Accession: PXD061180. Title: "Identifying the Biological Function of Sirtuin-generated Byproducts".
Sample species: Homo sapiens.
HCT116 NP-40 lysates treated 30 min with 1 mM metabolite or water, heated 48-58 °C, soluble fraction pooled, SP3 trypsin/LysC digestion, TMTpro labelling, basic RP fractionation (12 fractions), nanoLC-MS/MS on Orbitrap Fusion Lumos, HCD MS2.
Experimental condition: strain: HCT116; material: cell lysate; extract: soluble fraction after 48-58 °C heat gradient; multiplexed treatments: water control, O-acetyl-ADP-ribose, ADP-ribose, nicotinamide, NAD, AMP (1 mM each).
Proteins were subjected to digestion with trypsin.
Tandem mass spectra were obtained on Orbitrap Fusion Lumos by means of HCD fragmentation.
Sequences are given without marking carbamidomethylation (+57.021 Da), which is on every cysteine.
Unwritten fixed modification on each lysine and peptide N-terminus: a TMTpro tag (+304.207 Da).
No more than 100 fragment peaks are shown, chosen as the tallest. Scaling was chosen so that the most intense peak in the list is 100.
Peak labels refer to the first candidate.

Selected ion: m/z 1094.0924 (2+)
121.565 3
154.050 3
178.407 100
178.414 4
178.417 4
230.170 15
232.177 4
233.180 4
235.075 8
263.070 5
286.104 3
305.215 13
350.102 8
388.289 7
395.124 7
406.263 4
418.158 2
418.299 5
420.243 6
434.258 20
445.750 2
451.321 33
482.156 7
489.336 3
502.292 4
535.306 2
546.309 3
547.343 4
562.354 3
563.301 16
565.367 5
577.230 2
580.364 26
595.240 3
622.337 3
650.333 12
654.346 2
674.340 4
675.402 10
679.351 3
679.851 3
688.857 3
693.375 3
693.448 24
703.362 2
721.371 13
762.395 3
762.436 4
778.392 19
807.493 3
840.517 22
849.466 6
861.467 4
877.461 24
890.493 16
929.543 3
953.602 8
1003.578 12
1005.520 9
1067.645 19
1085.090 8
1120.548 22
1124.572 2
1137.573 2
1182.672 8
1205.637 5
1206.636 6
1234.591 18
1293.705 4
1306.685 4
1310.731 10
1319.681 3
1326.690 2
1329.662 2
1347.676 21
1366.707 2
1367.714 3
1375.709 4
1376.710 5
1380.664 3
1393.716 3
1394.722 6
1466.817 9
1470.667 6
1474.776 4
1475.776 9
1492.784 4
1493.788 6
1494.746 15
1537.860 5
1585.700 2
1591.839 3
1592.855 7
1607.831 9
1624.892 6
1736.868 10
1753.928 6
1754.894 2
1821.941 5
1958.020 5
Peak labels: 305.215 -> tag ion | 406.263 -> a1 | 434.258 -> b1 | 451.321 -> y1 | 535.306 -> a2 | 562.354 -> y2-H2O | 563.301 -> b2 | 580.364 -> y2 | 622.337 -> a3 | 650.333 -> b3 | 693.375 -> a4 | 693.448 -> y3 | 703.362 -> b4-H2O | 721.371 -> b4 | 778.392 -> b5 | 840.517 -> y4 | 849.466 -> a6 | 877.461 -> b6 | 953.602 -> y5 | 1005.520 -> b7 | 1067.645 -> y6 | 1085.090 -> parent-H2O++ | 1120.548 -> b8 | 1182.672 -> y7 | 1234.591 -> b9 | 1293.705 -> y8-NH3 | 1310.731 -> y8 | 1319.681 -> a10 | 1329.662 -> b10-H2O | 1347.676 -> b10 | 1466.817 -> y10 | 1494.746 -> b11 | 1537.860 -> y11 | 1607.831 -> b12 | 1624.892 -> y12 | 1736.868 -> b13 | 1753.928 -> y13
Potential peptides:
1) EESAGVQDNLFLEK	0.99
Mods: only the fixed ones; Molecular formula: C84[13C]14H157N19[15N]4O32; Calculated monoisotopic mass: 2186.1716 Da; Error: -0.6 ppm; From protein: Nuclear factor NF-kappa-B p105 subunit (NFKB1, P19838); Position in protein: 491-504; Measured neutral mass: 2186.170 Da; Order not fixed by the main ion series: none